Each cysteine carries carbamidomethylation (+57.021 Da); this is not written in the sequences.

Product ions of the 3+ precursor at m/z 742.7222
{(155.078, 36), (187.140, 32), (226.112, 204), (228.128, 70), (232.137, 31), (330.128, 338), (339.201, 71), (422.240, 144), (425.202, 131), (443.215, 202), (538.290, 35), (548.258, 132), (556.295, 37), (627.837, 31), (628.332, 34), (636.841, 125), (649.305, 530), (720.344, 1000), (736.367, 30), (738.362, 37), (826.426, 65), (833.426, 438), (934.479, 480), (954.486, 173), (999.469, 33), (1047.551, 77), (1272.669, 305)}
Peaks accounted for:
232.14	y2 +GR
548.26	y5 +NMA
649.31	y6 +T
720.34	y7 +A
833.43	y8 +I
934.48	y9 +T
1047.55	y10 +L
1272.67	y13 +PGA
636.84	y13^2
330.13	b3 +EAE
443.22	b4 +I
556.30	b5 +I
826.43	b8 +AQA
954.49	b10 +GA
627.84	y13-H2O^2
425.20	b4-H2O
538.29	b5-H2O
738.36	b7-NH3
339.20	internal PGAL
Proposed peptides:
1. EAEIIAQAGAPGALTIATNMAGR	very high
Chemical formula: C94H160N28O32S | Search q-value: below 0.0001 | Species: Pseudomonas putida

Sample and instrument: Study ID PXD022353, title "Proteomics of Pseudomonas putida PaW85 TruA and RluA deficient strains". The sample was sourced from Pseudomonas putida KT2440. Experimental condition: strain: PaW85 (KT2440 isogenic); material: whole cells; genotype: rluA deletion; medium: M9 glucose + casamino acids; time: mid-log phase. The peptides result from digestion with trypsin. The spectra were recorded on LTQ Orbitrap XL.